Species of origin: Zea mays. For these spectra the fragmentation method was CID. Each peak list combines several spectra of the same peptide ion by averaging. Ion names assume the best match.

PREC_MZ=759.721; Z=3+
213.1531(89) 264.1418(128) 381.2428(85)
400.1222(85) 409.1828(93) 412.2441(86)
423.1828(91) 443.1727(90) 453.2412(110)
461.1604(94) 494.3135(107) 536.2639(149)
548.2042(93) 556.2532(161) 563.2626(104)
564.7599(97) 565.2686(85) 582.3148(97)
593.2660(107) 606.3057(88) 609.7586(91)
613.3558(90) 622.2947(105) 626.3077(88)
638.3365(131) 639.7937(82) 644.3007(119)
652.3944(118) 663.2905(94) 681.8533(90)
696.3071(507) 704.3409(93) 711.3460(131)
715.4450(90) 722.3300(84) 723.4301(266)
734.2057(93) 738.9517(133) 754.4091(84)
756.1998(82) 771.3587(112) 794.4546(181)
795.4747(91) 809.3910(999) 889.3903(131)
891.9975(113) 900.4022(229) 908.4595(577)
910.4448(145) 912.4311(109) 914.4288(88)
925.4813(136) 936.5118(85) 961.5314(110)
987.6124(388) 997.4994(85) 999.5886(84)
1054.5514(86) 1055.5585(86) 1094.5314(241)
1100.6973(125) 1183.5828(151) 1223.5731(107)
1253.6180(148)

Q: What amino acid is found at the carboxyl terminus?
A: That is lysine (K).

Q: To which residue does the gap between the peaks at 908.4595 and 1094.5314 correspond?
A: The two peaks differ by 186.0719; this matches tryptophan (W), residue mass 186.0793.

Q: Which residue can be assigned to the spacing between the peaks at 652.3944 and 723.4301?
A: Gap: 71.0357 | Match: alanine (A) | Residue mass: 71.0371

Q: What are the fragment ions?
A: 696.31 (y6), 809.39 (y7), 908.46 (y8), 1094.53 (y9), 1223.57 (y10), 213.15 (b2), 381.24 (b4), 652.39 (b7), 723.43 (b8), 794.45 (b9), 1054.55 (b11), 1183.58 (b12), 563.26 (y5-H2O), 461.16 (internal AMEE), 1055.56 (b11 M+1)

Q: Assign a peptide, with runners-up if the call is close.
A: VLAPVTAAAMEEWVLDEYAAK 99%

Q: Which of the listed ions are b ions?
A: b2, b4, b7, b8, b9, b11 and b12.

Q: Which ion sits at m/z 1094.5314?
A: m/z: 1094.5314 | Ion: y9 | Description: the last 9 residues (WVLDEYAAK), charge 1+